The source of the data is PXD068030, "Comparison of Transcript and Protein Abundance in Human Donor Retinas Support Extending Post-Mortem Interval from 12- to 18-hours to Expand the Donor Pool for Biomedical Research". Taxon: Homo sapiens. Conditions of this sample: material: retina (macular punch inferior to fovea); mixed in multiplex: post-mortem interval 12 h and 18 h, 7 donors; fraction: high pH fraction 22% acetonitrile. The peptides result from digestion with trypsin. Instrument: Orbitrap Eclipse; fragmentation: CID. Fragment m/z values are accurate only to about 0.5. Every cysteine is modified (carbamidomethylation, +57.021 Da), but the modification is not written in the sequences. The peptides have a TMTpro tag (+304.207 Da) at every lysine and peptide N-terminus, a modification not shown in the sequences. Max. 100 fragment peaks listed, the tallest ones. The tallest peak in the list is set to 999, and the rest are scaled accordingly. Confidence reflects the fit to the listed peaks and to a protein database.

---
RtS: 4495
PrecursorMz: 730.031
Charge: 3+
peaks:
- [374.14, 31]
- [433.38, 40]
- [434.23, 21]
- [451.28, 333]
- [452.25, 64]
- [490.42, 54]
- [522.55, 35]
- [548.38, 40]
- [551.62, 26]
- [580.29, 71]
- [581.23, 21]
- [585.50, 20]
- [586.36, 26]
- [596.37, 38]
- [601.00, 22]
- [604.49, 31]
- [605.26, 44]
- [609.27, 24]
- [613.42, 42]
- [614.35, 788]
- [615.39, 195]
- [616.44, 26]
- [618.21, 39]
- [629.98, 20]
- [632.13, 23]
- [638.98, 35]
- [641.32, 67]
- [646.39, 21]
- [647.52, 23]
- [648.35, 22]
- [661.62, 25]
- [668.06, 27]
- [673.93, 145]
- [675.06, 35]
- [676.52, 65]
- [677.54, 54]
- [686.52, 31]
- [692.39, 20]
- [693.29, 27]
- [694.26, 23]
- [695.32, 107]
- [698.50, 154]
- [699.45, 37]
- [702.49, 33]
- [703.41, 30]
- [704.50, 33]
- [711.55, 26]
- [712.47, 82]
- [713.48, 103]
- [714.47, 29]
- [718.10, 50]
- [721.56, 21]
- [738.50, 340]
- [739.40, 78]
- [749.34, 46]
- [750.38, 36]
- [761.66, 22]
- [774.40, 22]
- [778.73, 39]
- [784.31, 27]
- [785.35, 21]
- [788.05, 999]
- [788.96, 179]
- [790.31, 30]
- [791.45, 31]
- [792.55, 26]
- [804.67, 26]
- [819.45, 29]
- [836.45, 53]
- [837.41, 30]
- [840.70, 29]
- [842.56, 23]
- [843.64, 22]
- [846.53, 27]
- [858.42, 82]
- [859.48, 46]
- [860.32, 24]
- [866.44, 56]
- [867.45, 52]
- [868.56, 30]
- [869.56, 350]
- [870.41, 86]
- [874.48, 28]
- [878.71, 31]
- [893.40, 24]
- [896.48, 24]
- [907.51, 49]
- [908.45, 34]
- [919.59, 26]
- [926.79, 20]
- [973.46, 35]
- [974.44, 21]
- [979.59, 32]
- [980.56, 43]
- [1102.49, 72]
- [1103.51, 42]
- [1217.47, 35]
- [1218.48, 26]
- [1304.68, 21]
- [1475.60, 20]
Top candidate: GAFFMDEDEEVYK
Probability correct: 0.98
Modified residues: only the fixed ones
Chemical formula: C87[13C]14H148N16[15N]4O31S
Bonds covered: 9 of 12
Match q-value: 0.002
Protein match: Microfibrillar-associated protein 1 (MFAP1, P55081)
Organism: Homo sapiens
Precursor neutral mass: 2187.071 Da
Matched peaks:
y1	451.28
y1 isotope	452.25
b3	580.29
b3 isotope	581.23
y2-H2O	596.37
y2	614.35
y2 isotope	615.39
b9++	673.93
y3-H2O	695.32
y3	713.48
y3 isotope	714.47
b10++	738.50
b11++	788.05
y4	842.56
b5	858.42
b5 isotope	859.48
b12++	869.56
b6	973.46
b6 isotope	974.44
b7	1102.49
b7 isotope	1103.51
b8	1217.47
b8 isotope	1218.48
b10	1475.60